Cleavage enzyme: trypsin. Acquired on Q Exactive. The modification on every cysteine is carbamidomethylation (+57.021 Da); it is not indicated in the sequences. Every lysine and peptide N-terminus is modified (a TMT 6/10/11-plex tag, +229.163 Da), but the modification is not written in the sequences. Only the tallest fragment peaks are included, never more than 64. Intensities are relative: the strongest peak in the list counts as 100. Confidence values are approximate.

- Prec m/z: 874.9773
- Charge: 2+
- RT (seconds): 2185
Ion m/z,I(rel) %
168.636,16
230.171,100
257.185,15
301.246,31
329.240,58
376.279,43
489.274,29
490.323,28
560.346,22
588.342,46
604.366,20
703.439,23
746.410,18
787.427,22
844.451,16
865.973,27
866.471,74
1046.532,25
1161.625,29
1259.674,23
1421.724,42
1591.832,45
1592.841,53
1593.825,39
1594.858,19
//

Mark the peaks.
y1: 376.279
y3: 490.323
y4: 604.366
y5: 703.439
y9: 1161.625
b1: 329.240
b2: 489.274
b3: 588.342
b5: 746.410
b7: 1046.532
a1: 301.246
a3: 560.346
parent-H2O++: 865.973
parent-NH3++: 866.471
tag ion: 230.171

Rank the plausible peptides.
VCVGTWNVNGGK
Certainty: 0.99

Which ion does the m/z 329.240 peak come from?
At m/z 329.240: b1, corresponding to the first residue (V), charge 1+.

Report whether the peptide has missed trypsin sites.
Missed cleavages: none.

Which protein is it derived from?
Synaptojanin-1 (Synj1, Q8CHC4), residues 535 to 546.